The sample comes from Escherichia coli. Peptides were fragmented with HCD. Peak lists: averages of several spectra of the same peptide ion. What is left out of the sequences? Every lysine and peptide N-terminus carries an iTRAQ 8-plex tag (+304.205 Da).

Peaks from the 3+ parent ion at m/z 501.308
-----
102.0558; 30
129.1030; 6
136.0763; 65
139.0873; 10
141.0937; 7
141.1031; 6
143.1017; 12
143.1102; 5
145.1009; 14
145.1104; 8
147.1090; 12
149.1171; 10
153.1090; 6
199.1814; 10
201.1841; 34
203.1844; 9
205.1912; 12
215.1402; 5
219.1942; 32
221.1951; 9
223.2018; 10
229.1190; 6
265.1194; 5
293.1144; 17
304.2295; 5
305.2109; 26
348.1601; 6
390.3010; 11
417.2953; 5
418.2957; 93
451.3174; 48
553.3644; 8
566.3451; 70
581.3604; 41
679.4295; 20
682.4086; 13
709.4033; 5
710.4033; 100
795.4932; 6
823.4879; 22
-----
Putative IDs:
- IYELLDK (confidence 99%)
Elemental formula: C56[13C]14H116N14[15N]2O19
Monoisotopic mass: 1500.9013 Da
Bonds covered: 6 of 6
Taxon: Escherichia coli
Marked peaks:
451.32	y1 +K
566.35	y2 +D
679.43	y3 +L
418.30	b1 +I
581.36	b2 +Y
710.40	b3 +E
823.49	b4 +L
390.30	a1
553.36	a2
682.41	a3
795.49	a4
229.12	internal LD
265.12	internal YE-CO
293.11	internal YE
102.06	imm E
136.08	imm Y
305.21	tag ion